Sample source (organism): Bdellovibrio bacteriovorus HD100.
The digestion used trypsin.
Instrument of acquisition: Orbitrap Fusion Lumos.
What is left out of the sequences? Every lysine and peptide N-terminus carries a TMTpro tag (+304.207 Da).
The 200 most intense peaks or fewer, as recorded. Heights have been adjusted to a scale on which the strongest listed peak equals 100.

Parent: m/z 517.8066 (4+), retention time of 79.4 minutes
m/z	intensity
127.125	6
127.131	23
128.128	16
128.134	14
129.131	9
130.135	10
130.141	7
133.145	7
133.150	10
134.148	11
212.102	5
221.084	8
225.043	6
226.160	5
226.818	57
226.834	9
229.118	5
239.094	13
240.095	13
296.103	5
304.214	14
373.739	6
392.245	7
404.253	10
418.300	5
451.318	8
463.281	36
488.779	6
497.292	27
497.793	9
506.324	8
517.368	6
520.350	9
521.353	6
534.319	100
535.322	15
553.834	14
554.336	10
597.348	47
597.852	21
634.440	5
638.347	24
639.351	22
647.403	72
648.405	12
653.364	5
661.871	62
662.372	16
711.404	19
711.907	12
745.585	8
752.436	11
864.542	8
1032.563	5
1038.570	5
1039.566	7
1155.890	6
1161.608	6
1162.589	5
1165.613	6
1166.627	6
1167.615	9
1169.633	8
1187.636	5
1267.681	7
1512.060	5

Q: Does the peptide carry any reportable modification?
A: Negative.

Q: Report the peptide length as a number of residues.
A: The peptide has 13 residues.

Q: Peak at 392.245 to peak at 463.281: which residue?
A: The interval measures 71.036 and matches alanine (A), residue mass 71.037.

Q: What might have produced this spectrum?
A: SAALVESLWAEKR
P(correct): 0.99

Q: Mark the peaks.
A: {"127.125": "tag reporter", "127.131": "tag reporter", "128.128": "tag reporter", "128.134": "tag reporter", "129.131": "tag reporter", "130.135": "tag reporter", "130.141": "tag reporter", "133.145": "tag reporter", "133.150": "tag reporter", "134.148": "tag reporter", "229.118": "int VE", "304.214": "y2²⁺", "392.245": "b1", "404.253": "y4²⁺", "463.281": "b2", "488.779": "y5-NH3²⁺", "497.292": "y5²⁺", "497.793": "y5²⁺ isotope", "506.324": "a3", "534.319": "b3", "535.322": "b3 isotope", "553.834": "y6²⁺", "554.336": "y6²⁺ isotope", "597.348": "y7²⁺", "597.852": "y7²⁺ isotope", "647.403": "b4", "648.405": "b4 isotope", "653.364": "y8-NH3²⁺", "661.871": "y8²⁺", "662.372": "y8²⁺ isotope", "711.404": "y9²⁺", "711.907": "y9²⁺ isotope"}

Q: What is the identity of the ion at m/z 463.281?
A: The signal at m/z 463.281 corresponds to b2, namely the first 2 residues (SA), charge 1+.

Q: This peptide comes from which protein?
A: N-acetyltransferase domain-containing protein (Bd2465, Q6MKD4), residues 196 to 208.

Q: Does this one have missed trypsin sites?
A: Yes, 1; the enzyme did not cut after K12.